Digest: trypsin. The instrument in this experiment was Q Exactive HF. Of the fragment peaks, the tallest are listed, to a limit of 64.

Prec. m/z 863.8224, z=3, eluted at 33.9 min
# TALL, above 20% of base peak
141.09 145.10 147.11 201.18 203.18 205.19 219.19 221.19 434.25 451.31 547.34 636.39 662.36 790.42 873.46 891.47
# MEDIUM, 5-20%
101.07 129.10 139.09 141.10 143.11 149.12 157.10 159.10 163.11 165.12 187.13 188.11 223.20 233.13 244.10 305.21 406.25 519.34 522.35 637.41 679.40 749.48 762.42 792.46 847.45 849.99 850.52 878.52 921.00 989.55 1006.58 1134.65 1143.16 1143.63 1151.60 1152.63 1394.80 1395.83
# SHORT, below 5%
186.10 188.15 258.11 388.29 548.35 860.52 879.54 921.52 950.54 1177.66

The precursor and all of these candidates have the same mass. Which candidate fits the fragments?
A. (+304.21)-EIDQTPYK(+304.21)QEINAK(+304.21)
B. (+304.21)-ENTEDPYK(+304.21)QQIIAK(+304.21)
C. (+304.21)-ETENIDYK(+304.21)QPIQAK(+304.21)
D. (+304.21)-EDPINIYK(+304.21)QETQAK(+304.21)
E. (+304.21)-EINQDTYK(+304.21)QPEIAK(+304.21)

The answer is (+304.21)-EIDQTPYK(+304.21)QEINAK(+304.21), option A. The number of matched b and y ions is 14 for A, 3 for B, 5 for C, 4 for D and 4 for E.

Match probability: 0.99
Peak annotations: b1 434.25, b3 662.36, b4 790.42, b5 891.47, y1 451.31, b2 547.34, y3 636.39, b5-H2O 873.46, tag ion 305.21, y2 522.35, y4 749.48, y6 1006.58, b7 1151.60, y5 878.52, a2 519.34, a1 406.25, y9++ 849.99, y6-NH3 989.55, a4 762.42, b10++ 921.00, Imm-Q 101.07, y5-H2O 860.52